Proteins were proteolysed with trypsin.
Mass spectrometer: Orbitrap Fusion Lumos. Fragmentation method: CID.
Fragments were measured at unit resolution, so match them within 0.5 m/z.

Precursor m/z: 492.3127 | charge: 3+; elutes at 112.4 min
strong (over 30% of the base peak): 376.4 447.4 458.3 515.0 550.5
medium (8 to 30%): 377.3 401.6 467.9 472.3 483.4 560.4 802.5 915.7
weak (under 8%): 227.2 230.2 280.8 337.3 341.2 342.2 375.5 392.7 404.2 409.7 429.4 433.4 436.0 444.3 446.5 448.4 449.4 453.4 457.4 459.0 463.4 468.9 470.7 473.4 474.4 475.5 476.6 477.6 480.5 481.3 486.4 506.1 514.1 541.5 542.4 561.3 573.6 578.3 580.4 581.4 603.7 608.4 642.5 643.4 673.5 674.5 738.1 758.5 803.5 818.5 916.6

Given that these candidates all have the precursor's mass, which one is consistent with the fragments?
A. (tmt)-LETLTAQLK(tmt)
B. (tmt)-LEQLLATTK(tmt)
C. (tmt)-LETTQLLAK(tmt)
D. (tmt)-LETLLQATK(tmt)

Pick C, (tmt)-LETTQLLAK(tmt).

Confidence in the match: 0.99
Peak labels:
y1 +K(tmt)	376.4
y2 +A	447.4
y3 +L	560.4
y3²⁺	280.8
y4 +L	673.5
y4²⁺	337.3
b2 +(tmt)-LE	472.3
b5 +TTQ	802.5
b6 +L	915.7
b6²⁺	458.3
b7²⁺ +L	515.0
b8²⁺ +A	550.5
y2-H2O	429.4
b8-H2O²⁺	541.5
y5²⁺ or b5²⁺	401.6
y1 13C	377.3
y2 13C	448.4
b2 13C	473.4
y3 13C	561.3
b5 13C	803.5
b6 13C	916.6